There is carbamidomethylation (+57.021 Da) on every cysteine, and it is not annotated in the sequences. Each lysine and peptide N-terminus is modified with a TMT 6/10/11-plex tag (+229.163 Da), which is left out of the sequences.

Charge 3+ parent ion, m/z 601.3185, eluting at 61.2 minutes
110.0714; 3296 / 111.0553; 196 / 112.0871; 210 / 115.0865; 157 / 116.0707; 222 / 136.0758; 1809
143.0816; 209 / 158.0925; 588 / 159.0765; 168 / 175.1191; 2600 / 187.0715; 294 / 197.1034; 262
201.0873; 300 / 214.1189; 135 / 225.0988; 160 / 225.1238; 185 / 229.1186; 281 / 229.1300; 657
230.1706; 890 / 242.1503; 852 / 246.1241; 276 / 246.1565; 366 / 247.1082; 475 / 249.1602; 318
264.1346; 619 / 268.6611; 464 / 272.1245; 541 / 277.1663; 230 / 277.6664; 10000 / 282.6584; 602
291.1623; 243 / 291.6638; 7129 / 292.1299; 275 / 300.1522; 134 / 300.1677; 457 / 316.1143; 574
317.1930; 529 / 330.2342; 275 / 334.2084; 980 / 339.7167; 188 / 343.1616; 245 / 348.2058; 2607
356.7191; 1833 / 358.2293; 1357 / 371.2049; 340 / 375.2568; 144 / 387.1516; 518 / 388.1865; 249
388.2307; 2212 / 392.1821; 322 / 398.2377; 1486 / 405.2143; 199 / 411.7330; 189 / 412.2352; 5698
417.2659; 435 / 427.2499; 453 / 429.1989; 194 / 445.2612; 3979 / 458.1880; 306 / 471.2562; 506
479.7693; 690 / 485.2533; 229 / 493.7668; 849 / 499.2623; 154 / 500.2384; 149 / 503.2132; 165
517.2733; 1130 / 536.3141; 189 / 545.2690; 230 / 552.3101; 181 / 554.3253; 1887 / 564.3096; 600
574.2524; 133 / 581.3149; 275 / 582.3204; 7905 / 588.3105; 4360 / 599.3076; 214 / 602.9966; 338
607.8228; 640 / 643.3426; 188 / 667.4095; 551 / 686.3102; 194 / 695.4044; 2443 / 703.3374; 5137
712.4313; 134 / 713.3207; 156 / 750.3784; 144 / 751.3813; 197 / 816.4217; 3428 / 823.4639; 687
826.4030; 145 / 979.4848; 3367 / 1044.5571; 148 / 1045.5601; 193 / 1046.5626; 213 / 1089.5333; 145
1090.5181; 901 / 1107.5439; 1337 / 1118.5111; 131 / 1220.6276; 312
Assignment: QSHLQYLDAEAAAR, 99%
Modifications: only the fixed ones
Formula: C75[13C]4H125N22[15N]O25
Monoisotopic mass: 1800.9322 Da
Backbone bonds with an ion: 13 of 13
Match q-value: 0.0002
Species: Synechococcus elongatus
Precursor neutral mass: 1800.934 Da
Order not shown by the fragments: none
Ions assigned:
mz,ion
582.3204,b3+
291.6638,b3++
412.2352,b5++
703.3374,y7+
588.3105,y6+
445.2612,b2+
816.4217,y8+
979.4848,y9+
110.0714,immonium H
348.2058,b4++
175.1191,y1+
695.4044,b4+
388.2307,y4+
554.3253,a3+
136.0758,immonium Y
358.2293,b1+
1107.5439,y10+
517.2733,y5+
1090.5181,y10-NH3+
230.1706,intact tag
242.1503,internal LQ
493.7668,b6++
823.4639,b5+
229.1300,y2-NH3+
607.8228,b8++
264.1346,internal QY-CO
282.6584,b3-H2O++
564.3096,b3-H2O+
158.0925,y1-NH3+
316.1143,internal DAE
667.4095,a4+
272.1245,internal AEA
317.1930,y3+
387.1516,internal DAEA
300.1677,y3-NH3+
427.2499,b2-H2O+
417.2659,a2+
246.1565,y2+
371.2049,y4-NH3+
392.1821,internal YLD
1220.6276,y11+
201.0873,internal AE
187.0715,internal DA
229.1186,internal LD
292.1299,internal QY
330.2342,a1+
197.1034,internal SH-CO
343.1616,internal AEAA
545.2690,y10-H2O++
485.2533,b6-NH3++
599.3076,b8-NH3++
112.0871,immonium R-NH3
143.0816,internal AA
405.2143,internal LQY
429.1989,internal LDAE
686.3102,y7-NH3+
643.3426,b9++
159.0765,internal DA-CO
225.0988,internal SH
115.0865,internal AA-CO
499.2623,y5-H2O+
1089.5333,y10-H2O+
214.1189,internal AAA
300.1522,internal LDA

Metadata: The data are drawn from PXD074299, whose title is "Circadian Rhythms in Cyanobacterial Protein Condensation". Material from Synechococcus elongatus PCC 7942 = FACHB-805 was analysed. Pellet and supernatant proteins chloroform-methanol extracted, trypsin digested, TMT labelled and fractionated; nano C18 Reprosil column, 180 min ACN gradient, Orbitrap Fusion Lumos DDA top20 HCD. The peptides come from proteins digested with trypsin. Instrument: Orbitrap Fusion Lumos, HCD.